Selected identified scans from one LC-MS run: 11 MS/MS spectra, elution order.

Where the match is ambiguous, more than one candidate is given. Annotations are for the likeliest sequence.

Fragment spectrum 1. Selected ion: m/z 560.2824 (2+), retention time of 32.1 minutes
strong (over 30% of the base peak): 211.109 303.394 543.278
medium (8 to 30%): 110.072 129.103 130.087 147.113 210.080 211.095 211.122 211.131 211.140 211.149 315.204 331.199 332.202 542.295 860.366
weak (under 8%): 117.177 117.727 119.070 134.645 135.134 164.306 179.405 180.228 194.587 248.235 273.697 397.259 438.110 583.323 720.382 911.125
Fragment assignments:
immonium H	110.072
y1-H2O	129.103
y1-NH3	130.087
y1	147.113
y3	397.259
y5	583.323
y6	720.382
b8	860.366
Best match: QAEAHADHIK (prob. 90%)

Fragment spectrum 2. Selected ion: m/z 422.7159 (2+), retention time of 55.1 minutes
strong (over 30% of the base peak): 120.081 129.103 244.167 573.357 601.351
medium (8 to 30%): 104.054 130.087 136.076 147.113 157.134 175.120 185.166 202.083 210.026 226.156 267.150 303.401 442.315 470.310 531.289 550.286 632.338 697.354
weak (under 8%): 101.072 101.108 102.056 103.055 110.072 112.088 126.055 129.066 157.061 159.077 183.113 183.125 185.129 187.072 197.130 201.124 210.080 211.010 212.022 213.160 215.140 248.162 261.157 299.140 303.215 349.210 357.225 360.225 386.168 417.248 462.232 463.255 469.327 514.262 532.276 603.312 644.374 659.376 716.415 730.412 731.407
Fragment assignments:
immonium K	101.108
immonium F	120.081
y1-H2O	129.103
y1-NH3	130.087
y1	147.113
y2	248.162
a2	267.150
y3	349.210
y4	463.255
y5-H2O	532.276
y5	550.286
y6	697.354
Best match: FFSNTTK (prob. 99%)

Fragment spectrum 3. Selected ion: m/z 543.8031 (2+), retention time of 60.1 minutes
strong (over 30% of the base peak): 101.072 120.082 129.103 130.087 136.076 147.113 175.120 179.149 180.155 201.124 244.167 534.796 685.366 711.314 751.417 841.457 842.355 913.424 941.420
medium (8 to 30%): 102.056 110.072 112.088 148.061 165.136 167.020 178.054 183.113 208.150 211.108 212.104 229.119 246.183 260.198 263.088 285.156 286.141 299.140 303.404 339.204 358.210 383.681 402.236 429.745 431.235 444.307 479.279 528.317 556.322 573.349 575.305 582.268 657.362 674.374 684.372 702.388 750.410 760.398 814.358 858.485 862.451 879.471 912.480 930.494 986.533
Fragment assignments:
a1	102.056
immonium R-NH3	112.088
y1	175.120
a2	201.124
b2-H2O	211.108
b2	229.119
b3	286.141
y7^2	429.745
y3	444.307
y8^2	479.279
parent-H2O^2	534.796
y4-NH3	556.322
y4	573.349
y5-NH3	685.366
y5	702.388
y7-NH3	841.457
y7	858.485
b8	912.480
Best match: EVGVEEIRR (prob. 99%)

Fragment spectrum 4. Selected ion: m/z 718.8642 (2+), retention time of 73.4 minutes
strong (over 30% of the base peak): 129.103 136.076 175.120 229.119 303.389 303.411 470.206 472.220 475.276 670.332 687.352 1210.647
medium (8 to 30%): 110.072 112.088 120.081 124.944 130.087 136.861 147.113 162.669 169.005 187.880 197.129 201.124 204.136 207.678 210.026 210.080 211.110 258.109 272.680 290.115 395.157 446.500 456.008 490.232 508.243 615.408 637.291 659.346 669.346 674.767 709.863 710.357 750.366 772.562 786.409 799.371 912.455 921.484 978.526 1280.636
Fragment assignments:
immonium R-NH3	112.088
immonium Y	136.076
y1	175.120
b3-H2O	290.115
b4	395.157
y4	475.276
b5-H2O	490.232
b5	508.243
y6-H2O	669.346
y6-NH3	670.332
y6	687.352
parent-H2O^2	709.863
b7	750.366
y7-NH3	799.371
y8-NH3	912.455
Best match: GSYSLIEPDGSRR (prob. 90%)

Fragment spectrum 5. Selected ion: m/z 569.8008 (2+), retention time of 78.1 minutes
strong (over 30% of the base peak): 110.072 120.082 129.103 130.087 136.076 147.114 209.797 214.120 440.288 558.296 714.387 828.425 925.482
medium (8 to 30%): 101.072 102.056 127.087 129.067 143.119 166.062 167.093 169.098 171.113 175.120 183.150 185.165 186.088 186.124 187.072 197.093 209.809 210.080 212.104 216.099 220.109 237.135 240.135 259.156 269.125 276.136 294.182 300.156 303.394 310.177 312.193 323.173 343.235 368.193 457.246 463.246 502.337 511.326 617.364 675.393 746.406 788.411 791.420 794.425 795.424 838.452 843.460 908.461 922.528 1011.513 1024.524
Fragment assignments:
immonium F	120.082
y1-H2O	129.103
y1-NH3	130.087
immonium Y	136.076
y1	147.114
a2	186.124
b2-NH3	197.093
b2	214.120
internal PNG	269.125
y2	310.177
internal PNGV	368.193
y3	457.246
y8^2	463.246
y4	558.296
y6	714.387
y7	828.425
y8-NH3	908.461
y8	925.482
Best match: VNPNGVTFYK (prob. 99%)

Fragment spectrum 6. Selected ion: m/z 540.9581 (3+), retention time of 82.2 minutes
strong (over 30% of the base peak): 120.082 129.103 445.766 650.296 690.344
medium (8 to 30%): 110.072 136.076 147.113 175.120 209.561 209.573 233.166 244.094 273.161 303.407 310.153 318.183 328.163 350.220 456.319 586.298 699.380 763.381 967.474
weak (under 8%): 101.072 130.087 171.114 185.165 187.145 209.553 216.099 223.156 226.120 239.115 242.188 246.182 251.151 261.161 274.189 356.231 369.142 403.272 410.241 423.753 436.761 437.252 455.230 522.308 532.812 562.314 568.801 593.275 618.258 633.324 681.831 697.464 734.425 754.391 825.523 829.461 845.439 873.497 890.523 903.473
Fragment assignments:
immonium F	120.082
y1	175.120
b2	242.188
b3	356.231
y7-H2O^2	436.761
y7-NH3^2	437.252
y7^2	445.766
y4-NH3	562.314
y9^2	568.801
y10^2	633.324
y11-NH3^2	681.831
y11^2	690.344
y12^2	754.391
y7-NH3	873.497
y7	890.523
Best match: IKNEMDPTLTFRR (prob. 99%)

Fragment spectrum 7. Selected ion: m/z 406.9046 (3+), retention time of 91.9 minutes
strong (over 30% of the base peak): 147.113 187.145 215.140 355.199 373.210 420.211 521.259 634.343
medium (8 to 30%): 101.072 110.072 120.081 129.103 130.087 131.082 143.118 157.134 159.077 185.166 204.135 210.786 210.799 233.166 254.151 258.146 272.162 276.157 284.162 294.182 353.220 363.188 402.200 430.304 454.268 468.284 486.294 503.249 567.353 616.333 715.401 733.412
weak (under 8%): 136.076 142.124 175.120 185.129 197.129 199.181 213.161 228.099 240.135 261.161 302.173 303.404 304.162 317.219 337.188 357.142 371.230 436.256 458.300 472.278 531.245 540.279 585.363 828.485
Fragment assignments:
y1-H2O	129.103
y1-NH3	130.087
internal SA-CO	131.082
y1	147.113
internal AI-CO	157.134
internal SA	159.077
internal AI	185.129
internal IV-CO	185.166
a2	187.145
b2-H2O	197.129
internal IV	213.161
b2	215.140
internal ISA-H2O	254.151
y2-H2O	258.146
internal ISA	272.162
y2	276.157
b3-H2O	284.162
b3	302.173
b4-H2O	355.199
y3	363.188
internal SAIV	371.230
b4	373.210
y4-H2O	402.200
y4	420.211
a5	458.300
b5-H2O	468.284
b5	486.294
y5-H2O	503.249
y5	521.259
b6-H2O	567.353
b6	585.363
y6-H2O	616.333
y6	634.343
y7-H2O	715.401
y7	733.412
y8-H2O	828.485
Best match: TISAIVLTGSEK (prob. 99%)

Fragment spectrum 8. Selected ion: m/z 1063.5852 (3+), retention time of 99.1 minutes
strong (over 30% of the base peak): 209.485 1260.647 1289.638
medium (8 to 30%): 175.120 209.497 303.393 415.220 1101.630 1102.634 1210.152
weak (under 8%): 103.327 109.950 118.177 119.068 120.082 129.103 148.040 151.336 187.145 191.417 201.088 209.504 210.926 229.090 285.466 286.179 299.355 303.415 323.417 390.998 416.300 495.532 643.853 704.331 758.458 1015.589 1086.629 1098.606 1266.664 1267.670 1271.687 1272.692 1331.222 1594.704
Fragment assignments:
y1	175.120
a2	187.145
b3	286.179
b4	415.220
y3	416.300
y6	758.458
y9	1015.589
y10	1086.629
y24^2	1210.152
y12	1272.692
y26^2	1331.222
Best match: TIAELNKPGAPAPTLKENAGEASVANLDKLR (prob. 90%)

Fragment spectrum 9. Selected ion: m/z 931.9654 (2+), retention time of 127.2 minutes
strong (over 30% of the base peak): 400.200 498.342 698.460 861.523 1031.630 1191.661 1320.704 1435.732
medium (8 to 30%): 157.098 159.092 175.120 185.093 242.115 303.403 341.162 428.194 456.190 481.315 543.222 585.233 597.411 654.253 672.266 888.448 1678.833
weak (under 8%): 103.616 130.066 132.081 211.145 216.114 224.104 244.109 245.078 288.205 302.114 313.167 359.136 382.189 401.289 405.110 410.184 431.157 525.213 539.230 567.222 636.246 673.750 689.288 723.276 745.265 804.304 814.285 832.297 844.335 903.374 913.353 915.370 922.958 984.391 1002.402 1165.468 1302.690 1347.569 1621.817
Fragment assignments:
a2	157.098
immonium W	159.092
y1	175.120
b2	185.093
internal PL	211.145
internal GW-CO	216.114
b3-H2O	224.104
b3	242.115
internal GW	244.109
internal DE	245.078
y2	288.205
internal WD	302.114
internal PGW	341.162
internal GWD	359.136
a4	400.200
y3	401.289
internal DEC(cam)	405.110
b4-H2O	410.184
b4	428.194
internal WDE	431.157
internal PGWD	456.190
y4-NH3	481.315
y4	498.342
b5-H2O	525.213
b5	543.222
internal PGWDE	585.233
y5	597.411
b6-H2O	654.253
b6	672.266
y6	698.460
internal PGWDEC(cam)	745.265
a7	804.304
b7-H2O	814.285
b7	832.297
y7	861.523
y15^2	888.448
b8-H2O	913.353
parent-H2O^2	922.958
b9-H2O	984.391
b9	1002.402
y9	1031.630
b10	1165.468
y10	1191.661
y11-H2O	1302.690
y11	1320.704
b12-H2O	1347.569
y12	1435.732
y13	1621.817
y14	1678.833
Best match: SPGWDEC(cam)VAYTVPLIR (prob. 99%)

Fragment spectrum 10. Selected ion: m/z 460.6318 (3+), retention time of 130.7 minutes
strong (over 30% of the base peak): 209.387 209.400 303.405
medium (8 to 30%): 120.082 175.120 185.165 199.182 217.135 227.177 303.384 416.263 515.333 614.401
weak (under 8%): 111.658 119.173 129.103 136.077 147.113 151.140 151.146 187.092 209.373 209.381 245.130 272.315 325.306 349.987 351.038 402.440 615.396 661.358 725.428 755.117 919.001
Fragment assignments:
y1	175.120
a2	199.182
b2	227.177
y4	416.263
y5	515.333
y6	614.401
y7-NH3	725.428
Best match: LLVAAGLQVVGLAR (prob. 90%)

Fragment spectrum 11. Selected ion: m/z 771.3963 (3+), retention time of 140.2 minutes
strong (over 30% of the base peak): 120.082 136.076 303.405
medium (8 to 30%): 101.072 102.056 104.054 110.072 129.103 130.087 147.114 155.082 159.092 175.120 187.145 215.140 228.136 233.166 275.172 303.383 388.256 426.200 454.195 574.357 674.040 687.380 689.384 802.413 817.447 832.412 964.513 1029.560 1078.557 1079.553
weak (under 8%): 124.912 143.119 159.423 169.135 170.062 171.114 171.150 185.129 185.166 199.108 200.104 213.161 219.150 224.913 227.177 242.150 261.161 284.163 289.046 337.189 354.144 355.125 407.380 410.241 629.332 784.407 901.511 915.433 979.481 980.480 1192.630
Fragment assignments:
a1	101.072
immonium M	104.054
immonium F	120.082
y1-H2O	129.103
y1-NH3	130.087
y1	147.114
b2	200.104
internal LGA	242.150
y3	275.172
b4-H2O	354.144
b4-NH3	355.125
y4	388.256
b5-NH3	454.195
y6	574.357
y7	689.384
b8-H2O	784.407
b8	802.413
y8	817.447
y9	964.513
y10	1078.557
y10+i	1079.553
Best match: QAGDVLFAMSTLNFQDSVLGAK (prob. 90%)

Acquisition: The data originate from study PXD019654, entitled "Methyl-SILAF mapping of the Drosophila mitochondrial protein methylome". The sample analysed here came from Drosophila melanogaster. Proteolysis: trypsin. Fragmentation type: HCD.